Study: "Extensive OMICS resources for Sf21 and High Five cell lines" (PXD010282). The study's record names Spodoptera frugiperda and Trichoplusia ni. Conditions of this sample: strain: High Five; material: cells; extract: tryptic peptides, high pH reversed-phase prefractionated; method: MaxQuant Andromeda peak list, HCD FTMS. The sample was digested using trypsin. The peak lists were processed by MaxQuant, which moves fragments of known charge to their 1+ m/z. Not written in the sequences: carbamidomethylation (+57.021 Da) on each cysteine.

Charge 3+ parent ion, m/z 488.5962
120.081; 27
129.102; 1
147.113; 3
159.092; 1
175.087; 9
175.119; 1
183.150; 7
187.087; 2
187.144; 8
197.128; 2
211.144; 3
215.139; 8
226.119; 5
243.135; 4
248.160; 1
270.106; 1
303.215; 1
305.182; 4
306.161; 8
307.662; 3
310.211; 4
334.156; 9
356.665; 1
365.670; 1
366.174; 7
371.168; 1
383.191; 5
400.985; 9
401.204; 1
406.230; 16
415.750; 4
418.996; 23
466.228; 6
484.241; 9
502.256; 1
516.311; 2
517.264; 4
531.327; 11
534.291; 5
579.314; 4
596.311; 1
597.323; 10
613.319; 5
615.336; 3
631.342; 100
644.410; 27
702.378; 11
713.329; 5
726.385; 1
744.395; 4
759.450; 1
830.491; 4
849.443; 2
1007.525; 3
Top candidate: ITLEGTFAPQTGTK
Probability correct: 99%
Mods: none | Molecular formula: C65H106N16O22 | Mass error: +0.0 ppm | Share of listed intensity explained: 57% | Bonds covered: 10 of 13 | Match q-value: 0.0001 | From protein: Voltage-dependent anion-selective channel-like isoform X1 (LOC113507651, A0A7E5WZN8) | Residues: 186-199 | Order not fixed by the main ion series: I1-T2, L3-E4, G5-T6
Annotated peaks: y6 = 631.342 | imm F = 120.081 | y4 = 406.230 | y7 = 702.378 | b6-H2O = 597.323 | b2 = 215.139 | a2 = 187.144 | int PQ = 226.119 | y5 = 534.291 | b7-H2O = 744.395 | y5-NH3 = 517.264 | b3-H2O = 310.211 | y3 = 305.182 | int LE = 243.135 | b6 = 615.336 | y6-NH3 2+ = 307.662 | y10 = 1007.525 | y1 = 147.113 | y8 = 849.443 | b2-H2O = 197.128 | y1-H2O = 129.102 | y2 = 248.160 | int TLEG = 401.204